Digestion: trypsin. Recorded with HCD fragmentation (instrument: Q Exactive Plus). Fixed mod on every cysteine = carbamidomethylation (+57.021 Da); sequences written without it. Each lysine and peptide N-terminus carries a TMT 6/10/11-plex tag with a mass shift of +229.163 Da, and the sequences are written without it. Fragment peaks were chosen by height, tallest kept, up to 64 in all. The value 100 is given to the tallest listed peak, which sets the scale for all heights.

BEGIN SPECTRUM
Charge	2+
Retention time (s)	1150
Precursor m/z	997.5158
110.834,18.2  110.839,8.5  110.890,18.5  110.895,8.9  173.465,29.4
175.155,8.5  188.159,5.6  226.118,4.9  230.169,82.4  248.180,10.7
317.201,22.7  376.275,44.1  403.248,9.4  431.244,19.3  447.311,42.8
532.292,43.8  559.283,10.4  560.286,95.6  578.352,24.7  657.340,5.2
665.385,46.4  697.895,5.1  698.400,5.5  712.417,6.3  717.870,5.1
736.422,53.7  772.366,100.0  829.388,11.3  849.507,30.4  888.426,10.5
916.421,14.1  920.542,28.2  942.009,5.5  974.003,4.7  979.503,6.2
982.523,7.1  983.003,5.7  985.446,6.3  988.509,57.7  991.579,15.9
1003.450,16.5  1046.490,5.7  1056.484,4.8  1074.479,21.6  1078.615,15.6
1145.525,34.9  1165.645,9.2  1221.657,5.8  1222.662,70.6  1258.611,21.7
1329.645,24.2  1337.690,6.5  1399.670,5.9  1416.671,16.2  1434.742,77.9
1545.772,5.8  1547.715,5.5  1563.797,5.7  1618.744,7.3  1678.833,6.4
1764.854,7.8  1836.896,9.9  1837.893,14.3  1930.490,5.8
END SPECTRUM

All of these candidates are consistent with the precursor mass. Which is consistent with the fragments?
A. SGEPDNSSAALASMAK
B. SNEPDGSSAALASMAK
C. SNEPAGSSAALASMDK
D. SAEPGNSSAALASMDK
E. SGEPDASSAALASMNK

The answer is B. Matched b and y ion counts: 21 for A, 30 for B, 10 for C, 3 for D and 3 for E.

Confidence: 0.99
Identified fragments:
376.275: y1 +K
447.311: y2 +A
578.352: y3 +M
665.385: y4 +S
736.422: y5 +A
849.507: y6 +L
920.542: y7 +A
991.579: y8 +A
1078.615: y9 +S
1165.645: y10 +S
1222.662: y11 +G
1337.690: y12 +D
1434.742: y13 +P
717.870: y13++
1563.797: y14 +E
317.201: b1 +S
431.244: b2 +N
560.286: b3 +E
657.340: b4 +P
772.366: b5 +D
829.388: b6 +G
916.421: b7 +S
1003.450: b8 +S
1074.479: b9 +A
1145.525: b10 +A
1258.611: b11 +L
1329.645: b12 +A
1416.671: b13 +S
1547.715: b14 +M
1618.744: b15 +A
1545.772: y14-H2O
985.446: b8-H2O
1056.484: b9-H2O
403.248: a2
532.292: a3
888.426: a7
1046.490: a9
988.509: precursor-H2O++
230.169: intact tag